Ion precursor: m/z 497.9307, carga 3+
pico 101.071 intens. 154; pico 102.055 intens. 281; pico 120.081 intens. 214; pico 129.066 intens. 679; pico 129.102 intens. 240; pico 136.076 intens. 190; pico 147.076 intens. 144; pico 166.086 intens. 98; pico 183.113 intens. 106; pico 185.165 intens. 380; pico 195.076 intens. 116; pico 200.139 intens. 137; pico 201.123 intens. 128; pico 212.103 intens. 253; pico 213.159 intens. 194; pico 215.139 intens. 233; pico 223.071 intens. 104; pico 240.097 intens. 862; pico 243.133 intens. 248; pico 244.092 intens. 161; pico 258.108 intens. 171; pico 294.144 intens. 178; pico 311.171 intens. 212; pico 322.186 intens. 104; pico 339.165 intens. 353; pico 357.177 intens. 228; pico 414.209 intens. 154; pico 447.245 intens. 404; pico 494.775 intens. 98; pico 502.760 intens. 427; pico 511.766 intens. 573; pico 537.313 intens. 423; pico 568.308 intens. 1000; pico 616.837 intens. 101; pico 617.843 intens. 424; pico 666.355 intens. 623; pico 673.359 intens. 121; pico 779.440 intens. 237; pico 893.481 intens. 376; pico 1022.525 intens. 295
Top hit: EQVLENLESKRF (prob. 0.99)
Modified residues: none | Chemical formula: C65H106N18O22 | Calculated monoisotopic mass: 1490.7729 Da | Precursor error: -1.8 ppm | Intensity explained: 75% | Bonds covered: 9 of 11 | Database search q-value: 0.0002 | From protein: Thiosulfate sulfurtransferase (TST, Q16762) | Taxon: Homo sapiens | Neutral mass: 1490.770 Da | Residues the ladder does not order: E1-Q2, S9-K10
Identified fragments:
- Q immonium, 101.07
- a1, 102.06
- F immonium, 120.08
- y1, 166.09
- internal VL-CO, 185.17
- internal VL, 213.16
- internal LE-CO, 215.14
- b2-H2O, 240.10
- internal LE, 243.13
- internal EN, 244.09
- b2, 258.11
- y2, 322.19
- b3-H2O, 339.17
- b3, 357.18
- y7++, 447.25
- y8-H2O++, 502.76
- y8++, 511.77
- y4, 537.31
- y9++, 568.31
- y10++, 617.84
- y5, 666.36
- y11-NH3++, 673.36
- y6, 779.44
- y7, 893.48
- y8, 1022.53

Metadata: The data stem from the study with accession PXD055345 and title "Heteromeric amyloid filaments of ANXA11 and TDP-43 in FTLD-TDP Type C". Species of origin: Homo sapiens. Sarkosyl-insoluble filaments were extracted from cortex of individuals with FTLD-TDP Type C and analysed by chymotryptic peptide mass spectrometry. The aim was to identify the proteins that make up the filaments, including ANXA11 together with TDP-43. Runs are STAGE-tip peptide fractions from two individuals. Proteins were digested with chymotrypsin. Acquired on Q Exactive Plus with HCD.